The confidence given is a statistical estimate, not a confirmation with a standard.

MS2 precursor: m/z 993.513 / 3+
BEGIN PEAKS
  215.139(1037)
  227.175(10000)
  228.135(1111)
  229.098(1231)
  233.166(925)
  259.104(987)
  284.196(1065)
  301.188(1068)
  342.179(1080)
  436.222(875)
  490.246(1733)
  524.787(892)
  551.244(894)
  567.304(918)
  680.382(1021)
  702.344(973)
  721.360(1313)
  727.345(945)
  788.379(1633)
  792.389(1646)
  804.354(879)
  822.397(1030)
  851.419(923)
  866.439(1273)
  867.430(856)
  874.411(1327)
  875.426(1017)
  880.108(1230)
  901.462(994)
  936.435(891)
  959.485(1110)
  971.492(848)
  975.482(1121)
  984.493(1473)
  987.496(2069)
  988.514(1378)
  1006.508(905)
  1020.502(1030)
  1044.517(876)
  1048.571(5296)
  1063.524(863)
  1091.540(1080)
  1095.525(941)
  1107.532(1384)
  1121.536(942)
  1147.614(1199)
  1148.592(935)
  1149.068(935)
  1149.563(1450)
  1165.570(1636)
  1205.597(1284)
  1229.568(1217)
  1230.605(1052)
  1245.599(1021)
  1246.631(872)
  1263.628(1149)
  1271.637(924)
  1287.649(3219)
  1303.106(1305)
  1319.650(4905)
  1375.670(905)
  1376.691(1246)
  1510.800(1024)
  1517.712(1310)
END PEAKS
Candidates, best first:
1. ILIPMINEAAFIKMEGVSDIAGIDAAM(ox)K isolated at M+1, probability 50%
2. ILIPMIN(deam)EAAFIKMEGVSDIAGIDAAM(ox)K, probability 10%
Deamidation and a 13C precursor both add about 1 Da.
Observed mass: 2977.517 Da (M+1 peak)
Peak annotations (first sequence):
227.175: b2
301.188: y3-CH4SO
436.222: y4
551.244: y5
721.360: y7
792.389: y8
987.496: prec-NH3³⁺
1020.502: y10
1048.571: b10-H2O
1107.532: y11
1148.592: b22-H2O²⁺
1149.068: y22²⁺
1149.563: y22²⁺ isotope
1205.597: y23²⁺
1245.599: y13-H2O
1263.628: y13
1287.649: y25-CH4SO²⁺
1319.650: y25²⁺

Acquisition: Proteolytic enzyme: trypsin.